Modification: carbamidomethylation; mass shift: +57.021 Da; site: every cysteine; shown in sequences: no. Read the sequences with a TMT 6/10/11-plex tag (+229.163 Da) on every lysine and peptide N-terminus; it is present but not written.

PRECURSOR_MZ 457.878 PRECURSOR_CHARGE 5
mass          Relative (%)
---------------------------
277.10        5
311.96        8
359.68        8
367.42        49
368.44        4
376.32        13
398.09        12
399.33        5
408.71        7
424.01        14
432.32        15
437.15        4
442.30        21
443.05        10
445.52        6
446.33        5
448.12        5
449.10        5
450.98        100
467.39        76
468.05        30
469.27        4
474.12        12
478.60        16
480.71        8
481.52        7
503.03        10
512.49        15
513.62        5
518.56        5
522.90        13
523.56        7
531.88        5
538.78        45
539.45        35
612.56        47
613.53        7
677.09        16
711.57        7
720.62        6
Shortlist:
1. HRPDLLDFESLKK, 99%
Molecular formula: C96[13C]12H176N23[15N]3O27
Bonds covered: 7 of 12
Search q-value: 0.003
Precursor neutral mass: 2284.354 Da
Peak identities: {"y4 2+": 467.39, "b1": 367.42, "b8 2+": 612.56, "b7 2+": 538.78, "b9 2+": 677.09, "y3 2+": 424.01, "y1": 376.32, "b2": 523.56, "b10 2+": 720.62}

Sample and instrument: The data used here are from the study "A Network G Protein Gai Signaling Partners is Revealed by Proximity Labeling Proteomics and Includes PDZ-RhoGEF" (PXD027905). The sample originates from Homo sapiens. The enzyme used for digestion was trypsin. How were the spectra acquired? On Orbitrap Fusion, using CID. Expect fragment mass errors of up to 0.5 m/z.